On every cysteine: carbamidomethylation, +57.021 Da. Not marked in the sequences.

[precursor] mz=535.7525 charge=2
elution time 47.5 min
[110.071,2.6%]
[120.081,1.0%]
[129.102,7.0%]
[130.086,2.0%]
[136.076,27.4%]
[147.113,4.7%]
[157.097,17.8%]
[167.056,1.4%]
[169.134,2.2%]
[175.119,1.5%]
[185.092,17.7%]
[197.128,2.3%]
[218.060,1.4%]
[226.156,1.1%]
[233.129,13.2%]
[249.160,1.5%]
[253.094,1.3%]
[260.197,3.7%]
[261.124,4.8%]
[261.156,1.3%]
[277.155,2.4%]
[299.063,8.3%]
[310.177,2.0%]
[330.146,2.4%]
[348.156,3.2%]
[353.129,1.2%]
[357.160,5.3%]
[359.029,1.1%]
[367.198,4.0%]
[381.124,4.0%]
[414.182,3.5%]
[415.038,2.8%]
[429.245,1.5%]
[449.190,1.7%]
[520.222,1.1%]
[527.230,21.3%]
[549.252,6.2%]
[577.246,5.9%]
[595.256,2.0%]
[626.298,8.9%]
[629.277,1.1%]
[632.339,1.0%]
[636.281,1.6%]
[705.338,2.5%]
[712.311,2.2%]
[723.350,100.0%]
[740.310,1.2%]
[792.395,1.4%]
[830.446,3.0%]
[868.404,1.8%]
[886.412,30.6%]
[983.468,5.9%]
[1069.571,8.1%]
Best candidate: SPYPVCGYK
Est. probability: 99%
Also possible: none close
Mods: only the fixed ones | Formula: C49H71N11O14S | Calculated mass: 1069.4903 Da | Cleavages seen: 8 of 8 | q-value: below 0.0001 | Protein: Uncharacterized protein (g.14322, A0A1B6EY59) | Neutral mass: 1069.490 Da
Peak identities:
mz,ion
129.102,y1-H2O
130.086,y1-NH3
136.076,imm Y
147.113,y1
157.097,a2
169.134,internal-PV-CO
185.092,b2
197.128,internal-PV
218.060,internal-CG
233.129,internal-PY-CO
261.124,internal-PY
310.177,y2
330.146,b3-H2O
348.156,b3
357.160,internal-PVC
367.198,y3
381.124,internal-CGY
414.182,internal-PVCG
520.222,internal-YPVC
527.230,y4
577.246,internal-PVCGY
626.298,y5
723.350,y6
886.412,y7
983.468,y8

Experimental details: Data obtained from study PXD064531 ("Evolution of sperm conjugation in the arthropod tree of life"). Experimental condition: organism: Cuerna striata; material: spermatostyles (pooled from several males); extract: SDS-PAGE gel slice, in-gel tryptic digest; fraction: gel slice 3. The protein sample was treated with trypsin for digestion. The data come from Orbitrap Fusion Lumos.